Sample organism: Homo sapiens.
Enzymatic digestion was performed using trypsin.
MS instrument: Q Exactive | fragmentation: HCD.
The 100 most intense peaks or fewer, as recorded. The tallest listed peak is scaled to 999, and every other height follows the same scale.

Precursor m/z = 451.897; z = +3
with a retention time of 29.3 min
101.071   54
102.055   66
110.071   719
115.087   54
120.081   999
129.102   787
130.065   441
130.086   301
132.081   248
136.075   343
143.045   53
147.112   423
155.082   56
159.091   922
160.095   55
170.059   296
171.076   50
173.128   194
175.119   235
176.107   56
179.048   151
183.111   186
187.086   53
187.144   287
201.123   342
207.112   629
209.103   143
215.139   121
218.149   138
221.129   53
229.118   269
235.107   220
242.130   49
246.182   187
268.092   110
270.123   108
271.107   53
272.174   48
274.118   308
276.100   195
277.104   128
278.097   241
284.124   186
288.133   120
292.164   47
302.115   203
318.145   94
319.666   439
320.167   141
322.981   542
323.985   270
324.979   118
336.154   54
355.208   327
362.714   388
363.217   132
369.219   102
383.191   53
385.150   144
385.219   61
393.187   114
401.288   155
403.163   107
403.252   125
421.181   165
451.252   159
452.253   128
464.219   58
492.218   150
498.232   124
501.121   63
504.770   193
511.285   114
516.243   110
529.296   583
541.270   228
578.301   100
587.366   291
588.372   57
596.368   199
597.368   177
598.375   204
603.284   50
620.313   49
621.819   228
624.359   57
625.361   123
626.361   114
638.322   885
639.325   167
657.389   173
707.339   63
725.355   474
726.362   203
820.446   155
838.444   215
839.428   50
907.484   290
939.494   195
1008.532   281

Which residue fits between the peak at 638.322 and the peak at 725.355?
It works out to 87.033, which fits serine (S) (residue mass 87.032).

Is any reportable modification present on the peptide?
No modification to report.

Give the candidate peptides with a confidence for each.
IDWTLSPGEHAK
Posterior probability: 99%

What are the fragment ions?
147.112 y1+; 218.149 y2+; 355.208 y3+; 541.270 y5+; 638.322 y6+; 319.666 y6++; 725.355 y7+; 838.444 y8+; 939.494 y9+; 229.118 b2+; 516.243 b4+; 129.102 y1-H2O+; 130.086 y1-NH3+; 620.313 y6-H2O+; 707.339 y7-H2O+; 498.232 b4-H2O+; 201.123 a2+; 284.124 int PGE; 421.181 int PGEH; 492.218 int PGEHA; 102.055 Imm-E; 110.071 Imm-H; 159.091 Imm-W; 160.095 Imm-W 13C; 320.167 y6++ 13C; 639.325 y6+ 13C; 726.362 y7+ 13C

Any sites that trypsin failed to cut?
Missed sites: 0.

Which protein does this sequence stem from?
Junctional adhesion molecule-like (JAML, Q86YT9), residues 55 to 66.

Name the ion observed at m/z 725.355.
The signal at m/z 725.355 is annotated y7+: the last 7 residues (SPGEHAK), charge 1+.

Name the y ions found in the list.
y1, y2, y3, y5, y6, y7, y8 and y9.